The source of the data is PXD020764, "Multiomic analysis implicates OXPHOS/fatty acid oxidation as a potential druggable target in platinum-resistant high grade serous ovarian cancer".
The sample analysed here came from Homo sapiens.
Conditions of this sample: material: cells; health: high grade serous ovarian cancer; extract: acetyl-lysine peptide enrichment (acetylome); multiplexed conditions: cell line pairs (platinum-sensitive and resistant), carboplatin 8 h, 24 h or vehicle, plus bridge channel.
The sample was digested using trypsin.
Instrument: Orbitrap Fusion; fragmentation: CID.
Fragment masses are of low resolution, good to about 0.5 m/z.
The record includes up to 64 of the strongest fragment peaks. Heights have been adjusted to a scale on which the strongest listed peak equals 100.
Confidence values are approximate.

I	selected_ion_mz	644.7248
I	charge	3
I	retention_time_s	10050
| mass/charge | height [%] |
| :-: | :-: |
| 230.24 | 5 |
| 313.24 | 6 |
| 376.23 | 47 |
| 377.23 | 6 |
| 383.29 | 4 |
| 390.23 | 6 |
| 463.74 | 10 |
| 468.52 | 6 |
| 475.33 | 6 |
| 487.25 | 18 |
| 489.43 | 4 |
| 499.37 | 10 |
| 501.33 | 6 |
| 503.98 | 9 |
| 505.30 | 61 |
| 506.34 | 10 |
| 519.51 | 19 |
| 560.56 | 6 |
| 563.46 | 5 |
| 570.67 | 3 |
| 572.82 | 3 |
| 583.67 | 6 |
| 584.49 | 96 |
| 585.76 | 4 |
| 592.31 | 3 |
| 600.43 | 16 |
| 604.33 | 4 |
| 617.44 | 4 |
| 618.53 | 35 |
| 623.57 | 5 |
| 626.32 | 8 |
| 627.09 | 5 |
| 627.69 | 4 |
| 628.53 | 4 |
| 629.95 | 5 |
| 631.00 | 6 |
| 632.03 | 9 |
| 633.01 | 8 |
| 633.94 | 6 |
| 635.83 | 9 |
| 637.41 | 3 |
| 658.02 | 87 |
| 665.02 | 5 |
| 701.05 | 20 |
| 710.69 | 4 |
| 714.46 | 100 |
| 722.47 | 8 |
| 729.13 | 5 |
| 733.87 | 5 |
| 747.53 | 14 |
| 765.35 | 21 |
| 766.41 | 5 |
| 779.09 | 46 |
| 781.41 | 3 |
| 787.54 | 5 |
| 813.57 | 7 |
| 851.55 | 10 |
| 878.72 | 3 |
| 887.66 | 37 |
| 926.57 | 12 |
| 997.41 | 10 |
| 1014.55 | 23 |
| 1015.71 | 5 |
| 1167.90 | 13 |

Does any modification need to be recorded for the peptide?
Yes. On the peptide: a TMT 6/10/11-plex tag on the N-terminus, acetylation on K8 and a TMT 6/10/11-plex tag on K12.

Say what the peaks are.
y1+ +K[+229.1629] (376.23) | y2+ +E (505.30) | y3+ +L (618.53) | y4+ +F (765.35) | y4++ (383.29) | y6++ +AK[+42.0106] (503.98) | y7++ +L (560.56) | b5+ (813.57) | b6+ +L (926.57) | b6++ (463.74) | b7+ +A (997.41) | b7++ (499.37) | b8+ +K[+42.0106] (1167.90) | b8++ (584.49) | b9++ +F (658.02) | b10++ +L (714.46) | b11++ +E (779.09) | y2-H2O+ (487.25) | y3-H2O+ (600.43) | y4-H2O+ (747.53) | y1+ iso1 (377.23) | y2+ iso1 (506.34) | y4+ iso1 (766.41)

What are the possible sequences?
[+229.1629]-LNNELLAK[+42.0106]FLEK[+229.1629]
Reliability: firm

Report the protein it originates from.
Alpha-1-antiproteinase (SERPINA1, P34955, Bos taurus), residues 289 to 300.

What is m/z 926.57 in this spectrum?
m/z 926.57, ion b6+, the first 6 residues (LNNELL), charge 1+.

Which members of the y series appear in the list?
y1, y2, y3, y4, y6 and y7.

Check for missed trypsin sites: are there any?
Count: 0.